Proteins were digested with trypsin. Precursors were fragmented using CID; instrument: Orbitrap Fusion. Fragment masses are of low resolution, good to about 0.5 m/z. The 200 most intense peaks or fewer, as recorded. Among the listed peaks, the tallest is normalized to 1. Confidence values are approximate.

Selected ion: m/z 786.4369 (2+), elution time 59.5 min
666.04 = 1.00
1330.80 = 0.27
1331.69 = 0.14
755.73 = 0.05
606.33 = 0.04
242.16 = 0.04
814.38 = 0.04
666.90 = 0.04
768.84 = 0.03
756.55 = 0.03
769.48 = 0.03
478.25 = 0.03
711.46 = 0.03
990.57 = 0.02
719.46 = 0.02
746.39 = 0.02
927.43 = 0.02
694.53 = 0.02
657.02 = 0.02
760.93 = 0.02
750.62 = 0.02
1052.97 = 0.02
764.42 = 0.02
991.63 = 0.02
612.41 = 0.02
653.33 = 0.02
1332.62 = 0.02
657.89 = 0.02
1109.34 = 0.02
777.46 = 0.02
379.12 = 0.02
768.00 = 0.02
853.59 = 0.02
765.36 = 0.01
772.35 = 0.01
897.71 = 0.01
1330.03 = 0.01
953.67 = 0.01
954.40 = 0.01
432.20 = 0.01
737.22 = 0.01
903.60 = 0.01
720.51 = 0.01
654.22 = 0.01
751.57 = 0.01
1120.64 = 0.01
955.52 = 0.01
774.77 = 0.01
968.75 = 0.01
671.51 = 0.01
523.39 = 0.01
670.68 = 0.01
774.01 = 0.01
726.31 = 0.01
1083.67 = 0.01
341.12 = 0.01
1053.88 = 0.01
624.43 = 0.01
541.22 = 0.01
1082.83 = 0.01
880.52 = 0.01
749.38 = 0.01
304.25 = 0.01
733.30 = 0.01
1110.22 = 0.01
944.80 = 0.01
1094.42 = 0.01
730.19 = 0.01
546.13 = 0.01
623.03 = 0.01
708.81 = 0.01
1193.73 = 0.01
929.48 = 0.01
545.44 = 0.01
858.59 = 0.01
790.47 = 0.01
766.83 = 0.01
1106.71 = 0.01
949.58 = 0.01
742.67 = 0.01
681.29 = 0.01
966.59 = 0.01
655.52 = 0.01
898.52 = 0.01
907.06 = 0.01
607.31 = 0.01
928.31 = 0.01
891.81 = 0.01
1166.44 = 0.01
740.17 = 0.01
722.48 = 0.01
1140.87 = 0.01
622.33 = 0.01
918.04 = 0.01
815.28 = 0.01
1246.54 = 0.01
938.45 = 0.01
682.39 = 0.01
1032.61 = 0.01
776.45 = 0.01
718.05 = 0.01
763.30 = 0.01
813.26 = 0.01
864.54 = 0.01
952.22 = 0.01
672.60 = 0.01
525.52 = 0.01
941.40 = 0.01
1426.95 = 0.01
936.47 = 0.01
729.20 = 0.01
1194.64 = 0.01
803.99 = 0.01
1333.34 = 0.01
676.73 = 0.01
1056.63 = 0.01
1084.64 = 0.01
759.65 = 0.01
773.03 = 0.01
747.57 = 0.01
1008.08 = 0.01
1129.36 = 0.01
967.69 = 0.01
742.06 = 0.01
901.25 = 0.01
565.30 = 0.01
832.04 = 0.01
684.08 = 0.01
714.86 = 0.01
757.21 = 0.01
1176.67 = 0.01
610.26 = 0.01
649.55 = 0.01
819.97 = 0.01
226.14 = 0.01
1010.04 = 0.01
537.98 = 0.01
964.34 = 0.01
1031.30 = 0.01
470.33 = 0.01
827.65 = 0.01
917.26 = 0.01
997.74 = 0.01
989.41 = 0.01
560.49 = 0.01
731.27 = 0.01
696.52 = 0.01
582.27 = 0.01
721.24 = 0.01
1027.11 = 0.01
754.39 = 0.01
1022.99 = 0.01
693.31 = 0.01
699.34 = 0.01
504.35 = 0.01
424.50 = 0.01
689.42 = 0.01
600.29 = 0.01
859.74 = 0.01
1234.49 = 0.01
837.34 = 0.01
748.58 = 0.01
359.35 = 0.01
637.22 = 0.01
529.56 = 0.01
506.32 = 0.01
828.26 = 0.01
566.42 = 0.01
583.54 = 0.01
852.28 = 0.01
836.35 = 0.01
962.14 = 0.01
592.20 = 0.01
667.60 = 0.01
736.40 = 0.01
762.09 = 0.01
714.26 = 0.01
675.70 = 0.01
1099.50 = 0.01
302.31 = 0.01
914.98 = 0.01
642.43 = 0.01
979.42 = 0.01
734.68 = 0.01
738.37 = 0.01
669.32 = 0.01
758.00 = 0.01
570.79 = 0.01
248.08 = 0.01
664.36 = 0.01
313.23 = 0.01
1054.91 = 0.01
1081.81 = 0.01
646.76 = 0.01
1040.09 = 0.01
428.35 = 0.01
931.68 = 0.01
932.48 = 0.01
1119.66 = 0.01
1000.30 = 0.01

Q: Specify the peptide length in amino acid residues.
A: Length: 14 residues.

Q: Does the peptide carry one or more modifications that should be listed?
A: Modifications to report: none.

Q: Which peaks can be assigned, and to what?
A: 478.25 -> y4, 606.33 -> y5 +Q, 719.46 -> y6 +L, 990.57 -> y9 +SIA, 1330.80 -> y12 +PNE, 666.04 -> y12++, 242.16 -> b2 +LQ, 657.02 -> y12-H2O++, 607.31 -> y5 isotope, 720.51 -> y6 isotope, 991.63 -> y9 isotope, 1331.69 -> y12 isotope

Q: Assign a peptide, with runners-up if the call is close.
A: LQPNESIALQVMTK (99%)